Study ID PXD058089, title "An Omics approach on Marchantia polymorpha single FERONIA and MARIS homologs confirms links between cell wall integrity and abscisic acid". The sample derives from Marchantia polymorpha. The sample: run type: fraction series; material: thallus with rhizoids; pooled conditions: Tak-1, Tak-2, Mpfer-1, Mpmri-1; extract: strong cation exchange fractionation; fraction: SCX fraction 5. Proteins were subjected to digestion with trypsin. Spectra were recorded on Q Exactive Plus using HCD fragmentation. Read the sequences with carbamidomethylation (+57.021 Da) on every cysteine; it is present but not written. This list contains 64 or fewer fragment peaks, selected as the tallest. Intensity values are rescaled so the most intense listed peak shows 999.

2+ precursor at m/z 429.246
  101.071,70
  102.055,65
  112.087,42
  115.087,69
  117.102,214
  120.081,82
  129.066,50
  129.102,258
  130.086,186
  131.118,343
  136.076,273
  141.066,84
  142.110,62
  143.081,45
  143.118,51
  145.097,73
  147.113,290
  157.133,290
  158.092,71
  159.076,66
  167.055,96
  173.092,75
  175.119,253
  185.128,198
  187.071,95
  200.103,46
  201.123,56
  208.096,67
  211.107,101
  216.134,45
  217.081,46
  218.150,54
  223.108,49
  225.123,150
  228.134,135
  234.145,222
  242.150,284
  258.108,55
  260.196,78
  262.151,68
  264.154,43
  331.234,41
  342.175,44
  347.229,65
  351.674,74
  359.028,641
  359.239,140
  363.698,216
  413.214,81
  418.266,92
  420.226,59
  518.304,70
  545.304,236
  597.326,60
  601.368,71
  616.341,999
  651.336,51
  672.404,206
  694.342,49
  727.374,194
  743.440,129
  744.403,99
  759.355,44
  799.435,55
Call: LQAGEALR, confident, 99%
Intensity explained: 33%
Cleavages seen: 5 of 7
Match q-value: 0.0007
Measured neutral mass: 856.477 Da
Residues the ladder does not order: G4-E5, A6-L7
Fragment annotation:
- 616.34: y6
- 242.15: b2
- 175.12: y1
- 545.30: y5
- 363.70: y7-H2O^2+
- 727.37: y7-NH3
- 225.12: b2-NH3
- 359.24: y3
- 744.40: y7
- 158.09: y1-NH3
- 101.07: Q immonium
- 102.06: E immonium
- 258.11: AGE internal
- 112.09: R-NH3 immonium
Likely co-fragmented peptide: LAAAQAAIK, charge 2, m/z 428.77; its peaks: y1 147.11, b2 185.13, y2 260.20, y3 331.23, y6 601.37, y7 672.40, y8 743.44